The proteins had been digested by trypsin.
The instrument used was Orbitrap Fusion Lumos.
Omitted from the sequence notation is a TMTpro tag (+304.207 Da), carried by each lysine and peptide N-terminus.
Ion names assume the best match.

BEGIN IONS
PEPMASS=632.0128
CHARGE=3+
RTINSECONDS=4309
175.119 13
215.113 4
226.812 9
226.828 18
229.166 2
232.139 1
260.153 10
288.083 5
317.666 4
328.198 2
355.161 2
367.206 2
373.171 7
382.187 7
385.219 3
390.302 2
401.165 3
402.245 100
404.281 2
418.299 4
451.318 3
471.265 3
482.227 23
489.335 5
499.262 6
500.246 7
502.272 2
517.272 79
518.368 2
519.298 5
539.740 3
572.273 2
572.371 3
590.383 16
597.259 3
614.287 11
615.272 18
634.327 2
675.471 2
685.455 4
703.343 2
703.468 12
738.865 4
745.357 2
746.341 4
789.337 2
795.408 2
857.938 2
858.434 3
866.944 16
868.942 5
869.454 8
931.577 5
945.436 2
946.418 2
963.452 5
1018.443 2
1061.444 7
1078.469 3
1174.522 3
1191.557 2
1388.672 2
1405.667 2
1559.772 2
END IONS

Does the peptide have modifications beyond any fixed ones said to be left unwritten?
No, none.

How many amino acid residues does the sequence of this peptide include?
Length: 14 residues.

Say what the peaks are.
175.119	y1 +R
519.298	y4 +STR
260.153	y4++
634.327	y5 +D
317.666	y5++
382.187	y6++ +E
963.452	y8 +AE
482.227	y8++
1078.469	y9 +D
539.740	y9++
1191.557	y10 +I
703.343	y12++ +TI
738.865	y13++ +A
418.299	b1 +L
489.335	b2 +A
590.383	b3 +T
703.468	b4 +I
931.577	b6 +ID
502.272	y4-NH3
745.357	y6-H2O
746.341	y6-NH3
945.436	y8-H2O
946.418	y8-NH3
1061.444	y9-NH3
1174.522	y10-NH3
1388.672	y12-NH3
572.371	b3-H2O
685.455	b4-H2O
390.302	a1
675.471	a4

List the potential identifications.
LATIIDAEEDSTRR (confidence 99%)

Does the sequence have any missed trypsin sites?
The peptide has 1, after R13.

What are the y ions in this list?
y1, y4, y5, y6, y8, y9, y10, y12 and y13.